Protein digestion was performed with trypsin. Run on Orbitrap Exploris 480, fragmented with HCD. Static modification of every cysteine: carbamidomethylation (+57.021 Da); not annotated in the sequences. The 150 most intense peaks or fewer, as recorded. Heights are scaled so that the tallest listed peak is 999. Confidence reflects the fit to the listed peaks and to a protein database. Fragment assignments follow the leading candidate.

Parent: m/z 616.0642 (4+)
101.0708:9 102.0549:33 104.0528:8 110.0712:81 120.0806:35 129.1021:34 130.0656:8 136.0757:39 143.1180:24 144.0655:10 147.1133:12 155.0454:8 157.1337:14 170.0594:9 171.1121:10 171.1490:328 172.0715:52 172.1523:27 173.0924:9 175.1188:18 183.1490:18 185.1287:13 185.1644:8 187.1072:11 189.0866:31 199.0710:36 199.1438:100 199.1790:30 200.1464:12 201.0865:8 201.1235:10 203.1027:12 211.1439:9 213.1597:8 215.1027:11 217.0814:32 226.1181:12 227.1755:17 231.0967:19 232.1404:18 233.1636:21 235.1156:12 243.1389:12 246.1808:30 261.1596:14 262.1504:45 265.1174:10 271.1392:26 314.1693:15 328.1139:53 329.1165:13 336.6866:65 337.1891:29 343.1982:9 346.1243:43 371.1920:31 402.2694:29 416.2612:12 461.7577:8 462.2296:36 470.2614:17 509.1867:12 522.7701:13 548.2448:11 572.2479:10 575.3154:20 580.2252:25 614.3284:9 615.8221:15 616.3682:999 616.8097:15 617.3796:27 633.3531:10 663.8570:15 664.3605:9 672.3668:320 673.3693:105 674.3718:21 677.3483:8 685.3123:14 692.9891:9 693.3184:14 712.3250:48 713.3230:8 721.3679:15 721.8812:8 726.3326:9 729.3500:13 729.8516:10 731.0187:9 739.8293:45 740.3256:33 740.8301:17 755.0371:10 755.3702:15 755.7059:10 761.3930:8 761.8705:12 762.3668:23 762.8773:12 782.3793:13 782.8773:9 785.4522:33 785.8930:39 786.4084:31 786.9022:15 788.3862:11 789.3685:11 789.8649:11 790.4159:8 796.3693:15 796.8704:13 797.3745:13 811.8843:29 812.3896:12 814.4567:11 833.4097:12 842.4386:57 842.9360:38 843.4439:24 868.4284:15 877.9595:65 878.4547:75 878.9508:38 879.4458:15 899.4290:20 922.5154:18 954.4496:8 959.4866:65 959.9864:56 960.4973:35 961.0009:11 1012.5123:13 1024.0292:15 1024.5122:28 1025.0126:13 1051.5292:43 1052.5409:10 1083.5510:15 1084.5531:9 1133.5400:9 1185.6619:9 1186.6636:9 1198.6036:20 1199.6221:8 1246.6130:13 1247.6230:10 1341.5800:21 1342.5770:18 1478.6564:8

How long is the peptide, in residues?
Length: 21 residues.

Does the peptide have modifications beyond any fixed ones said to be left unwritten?
No, there is none to report.

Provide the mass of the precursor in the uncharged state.
First m/z − 1.00728, then × 4: 2460.228 Da.

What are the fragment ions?
175.1188,y1 +R
262.1504,y2 +S
462.2296,y4 +AE
575.3154,y5 +I
672.3668,y6 +P
336.6866,y6^2
785.4522,y7 +L
922.5154,y8 +H
461.7577,y8^2
1198.6036,y10 +FE
663.8570,y11^2 +K
721.3679,y12^2 +D
785.8930,y13^2 +E
842.4386,y14^2 +I
877.9595,y15^2 +A
959.4866,y16^2 +Y
755.0371,y19^3 +DTE
199.1438,b2 +VV
314.1693,b3 +D
171.1490,a2
157.1337,internal AI-CO
173.0924,internal AE-CO
183.1490,internal LP-CO
185.1287,internal AI
187.1072,internal VD-CO
189.0866,internal DT-CO
199.0710,internal DT-H2O
201.0865,internal AE
203.1027,internal TE-CO
211.1439,internal LP
215.1027,internal VD
217.0814,internal DT
231.0967,internal TE
328.1139,internal DTE-H2O
346.1243,internal DTE
509.1867,internal DTEY
102.0549,immonium E
110.0712,immonium H
120.0806,immonium F
136.0757,immonium Y
172.1523,a2 iso1
200.1464,b2 iso1
329.1165,internal DTE-H2O iso1
337.1891,y6^2 iso1
664.3605,y11^2 iso1
673.3693,y6 iso1
674.3718,y6 iso2
755.3702,y19^3 iso1
755.7059,y19^3 iso2
842.9360,y14^2 iso1
843.4439,y14^2 iso2
878.4547,y15^2 iso1
878.9508,y15^2 iso2
879.4458,y15^2 iso3
959.9864,y16^2 iso1

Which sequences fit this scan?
{"VVDTEYAIEDKFEHLPIAESR": 0.99}